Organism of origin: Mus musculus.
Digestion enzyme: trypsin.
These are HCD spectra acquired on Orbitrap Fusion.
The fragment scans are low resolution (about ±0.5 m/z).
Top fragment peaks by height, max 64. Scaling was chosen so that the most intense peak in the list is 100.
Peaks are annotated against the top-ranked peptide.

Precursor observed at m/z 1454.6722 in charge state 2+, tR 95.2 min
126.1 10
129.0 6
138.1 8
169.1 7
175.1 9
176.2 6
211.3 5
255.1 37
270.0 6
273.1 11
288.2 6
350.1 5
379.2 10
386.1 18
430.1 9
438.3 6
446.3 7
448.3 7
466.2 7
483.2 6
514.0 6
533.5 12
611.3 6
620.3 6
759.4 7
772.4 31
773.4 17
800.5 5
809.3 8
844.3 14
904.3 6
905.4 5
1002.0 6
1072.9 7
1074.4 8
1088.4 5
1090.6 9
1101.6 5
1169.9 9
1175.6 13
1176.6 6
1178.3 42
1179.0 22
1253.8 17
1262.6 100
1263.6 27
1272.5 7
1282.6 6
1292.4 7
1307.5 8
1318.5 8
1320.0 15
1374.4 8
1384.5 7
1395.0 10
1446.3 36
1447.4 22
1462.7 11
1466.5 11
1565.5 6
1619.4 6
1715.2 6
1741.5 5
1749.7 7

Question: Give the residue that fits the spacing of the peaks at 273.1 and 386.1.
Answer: Gap 113.0: leucine or isoleucine (L/I), residue mass 113.1.

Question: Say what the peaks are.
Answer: y1 at 175.1; b2-H2O at 255.1; b2 at 273.1; y2 at 288.2; b3 at 386.1; y4 at 446.3; b4-NH3 at 466.2; b4 at 483.2; y5 at 533.5; y6 at 620.3; y8 at 844.3; y10 at 1088.4; y11 at 1175.6; y11 M+1 at 1176.6; y21(2+) at 1178.3; b11-NH3 at 1272.5

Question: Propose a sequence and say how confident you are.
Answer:
1. (ac)-TEIPAPLSYFQNAQMSEDSHSSSAIR [99%]

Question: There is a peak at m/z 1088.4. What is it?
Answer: m/z 1088.4: y10, the last 10 residues (EDSHSSSAIR), charge 1+.

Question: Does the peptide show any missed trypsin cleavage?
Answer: Zero.